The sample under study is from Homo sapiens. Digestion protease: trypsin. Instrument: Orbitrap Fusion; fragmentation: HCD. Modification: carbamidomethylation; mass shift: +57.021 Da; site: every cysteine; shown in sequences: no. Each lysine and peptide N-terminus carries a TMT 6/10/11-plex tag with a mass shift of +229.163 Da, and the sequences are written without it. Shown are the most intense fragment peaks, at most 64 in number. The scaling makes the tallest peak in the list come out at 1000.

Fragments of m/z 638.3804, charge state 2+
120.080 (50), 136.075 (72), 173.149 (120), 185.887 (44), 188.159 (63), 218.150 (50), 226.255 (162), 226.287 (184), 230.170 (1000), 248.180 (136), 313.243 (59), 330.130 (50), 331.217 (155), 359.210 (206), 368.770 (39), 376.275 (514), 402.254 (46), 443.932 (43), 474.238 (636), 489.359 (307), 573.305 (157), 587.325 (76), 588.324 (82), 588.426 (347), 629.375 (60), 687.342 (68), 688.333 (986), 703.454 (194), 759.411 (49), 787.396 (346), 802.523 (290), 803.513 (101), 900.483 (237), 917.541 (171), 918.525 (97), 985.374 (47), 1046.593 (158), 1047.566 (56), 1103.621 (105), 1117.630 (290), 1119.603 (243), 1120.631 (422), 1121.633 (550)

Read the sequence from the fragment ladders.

The precursor appears at m/z 638.3804 with charge 2+; its neutral mass is 1274.746 Da.

y series (read from the C-terminus; start 19.018, water plus a proton):
y1 376.275: +357.257 = K(+229.16)
y2 489.359: +113.084 = L/I
y3 588.426: +99.067 = V
y4 703.454: +115.028 = D
y5 802.523: +99.069 = V
y6 917.541: +115.018 = D
Intact peptide (MH+) less the final y ion: 358.21 = E with the terminal +229.16

The b series is read from the N-terminus and starts from a proton (1.007):
b1 359.210: +358.203 = E with the terminal +229.16
b2 474.238: +115.028 = D
b3 573.305: +99.067 = V
b4 688.333: +115.028 = D
b5 787.396: +99.063 = V
b6 900.483: +113.087 = L/I
The whole peptide (MH+ - H2O) lies 357.26 above the last b ion, matching K(+229.16)

The peptide comes out as EDVDVLK, calculated mass 1274.749 Da. The masses do not tell L from I, so that choice is not read from the ladders.

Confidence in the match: very strong
Assigned peaks:
m/z 230.170: cleaved tag
m/z 330.130: int DVD
m/z 331.217: a1
m/z 359.210: b1
m/z 376.275: y1
m/z 474.238: b2
m/z 489.359: y2
m/z 573.305: b3
m/z 588.426: y3
m/z 629.375: precursor-H2O 2+
m/z 688.333: b4
m/z 703.454: y4
m/z 759.411: a5
m/z 787.396: b5
m/z 802.523: y5
m/z 900.483: b6
m/z 917.541: y6